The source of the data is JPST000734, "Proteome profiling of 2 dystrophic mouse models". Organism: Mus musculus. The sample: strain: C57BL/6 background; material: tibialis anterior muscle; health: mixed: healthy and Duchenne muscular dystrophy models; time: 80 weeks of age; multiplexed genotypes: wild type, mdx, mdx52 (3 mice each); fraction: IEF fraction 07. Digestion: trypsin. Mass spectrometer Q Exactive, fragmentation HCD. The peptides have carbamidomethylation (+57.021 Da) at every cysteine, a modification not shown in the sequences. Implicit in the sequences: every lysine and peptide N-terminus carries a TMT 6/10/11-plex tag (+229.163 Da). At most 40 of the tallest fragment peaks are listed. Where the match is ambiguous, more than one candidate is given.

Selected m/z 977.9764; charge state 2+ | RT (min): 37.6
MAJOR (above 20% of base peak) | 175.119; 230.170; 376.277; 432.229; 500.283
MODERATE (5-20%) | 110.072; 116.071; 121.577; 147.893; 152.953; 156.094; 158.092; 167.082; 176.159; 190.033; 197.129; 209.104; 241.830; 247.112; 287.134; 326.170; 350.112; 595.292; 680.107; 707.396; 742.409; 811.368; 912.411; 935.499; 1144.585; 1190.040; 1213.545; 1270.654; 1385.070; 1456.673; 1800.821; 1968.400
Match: SDYSETTAEIEPVER (99%)
Modified residues: only the fixed ones | Elemental formula: C80[13C]4H132N19[15N]O33 | Calculated monoisotopic mass: 1953.9370 Da | Precursor error: +0.6 ppm | Protein: Titin (Ttn, A2ASS6) | Measured neutral mass: 1953.938 Da | Cleavage: one end was not made by the enzyme
Peak identities: [(158.09, "y1-17"), (175.12, "y1"), (197.13, "PV internal"), (230.17, "intact tag"), (287.13, "y2-17"), (326.17, "EPV internal"), (432.23, "b2"), (500.28, "y4"), (595.29, "b3"), (742.41, "y6"), (811.37, "b5"), (912.41, "b6"), (1144.59, "y10"), (1213.55, "b9")]